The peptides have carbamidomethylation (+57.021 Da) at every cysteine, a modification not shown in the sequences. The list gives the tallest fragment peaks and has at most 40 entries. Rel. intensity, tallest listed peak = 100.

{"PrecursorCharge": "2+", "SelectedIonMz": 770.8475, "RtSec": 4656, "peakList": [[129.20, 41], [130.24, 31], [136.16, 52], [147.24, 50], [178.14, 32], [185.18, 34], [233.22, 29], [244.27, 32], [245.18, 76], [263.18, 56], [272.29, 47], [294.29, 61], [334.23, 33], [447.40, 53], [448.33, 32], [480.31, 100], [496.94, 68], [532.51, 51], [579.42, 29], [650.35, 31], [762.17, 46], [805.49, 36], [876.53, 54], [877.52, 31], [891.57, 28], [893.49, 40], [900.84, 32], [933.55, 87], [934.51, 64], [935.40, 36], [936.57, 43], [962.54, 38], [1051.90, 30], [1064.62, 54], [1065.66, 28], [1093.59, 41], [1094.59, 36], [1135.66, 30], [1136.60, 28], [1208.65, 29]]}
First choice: (+42.01)-YGANCGPEAVWFK
Confidence in the match: highly likely
Molecular formula: C71H97N17O20S
Monoisotopic mass: 1539.6817 Da
Error: -0.8 ppm
Share of listed intensity explained: 56%
Bond coverage: 10 of 12
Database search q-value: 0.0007
Observed mass: 1539.680 Da
Interpreted peaks: 480.31 = y3 | 933.55 = y8 | 245.18 = b2-H2O | 934.51 = y8 13C | 294.29 = y2 | 263.18 = b2 | 876.53 = y7 | 136.16 = Imm-Y | 147.24 = y1 | 762.17 = precursor-H2O++ | 129.20 = y1-H2O | 1093.59 = y9 | 962.54 = b9 | 1094.59 = y9 13C | 334.23 = b3 | 178.14 = a1 | 877.52 = y7 13C | 650.35 = y5 | 579.42 = y4 | 891.57 = b8

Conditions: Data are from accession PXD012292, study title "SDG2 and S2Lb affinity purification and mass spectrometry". Derived from Arabidopsis thaliana. Affinity purification-mass spectrometry was used to identify proteins interacting with the Arabidopsis histone H3K4 methyltransferase SDG2 and the COMPASS-like subunit S2Lb. Immunoprecipitates from myc-SDG2 and S2Lb-GFP expressing seedlings were compared with wild-type seedling controls across biological replicates. The sample: material: seedlings; time: 10 days old. Enzyme: trypsin. What were the spectra measured on? Orbitrap Fusion. Fragments were measured at unit resolution, so match them within 0.5 m/z.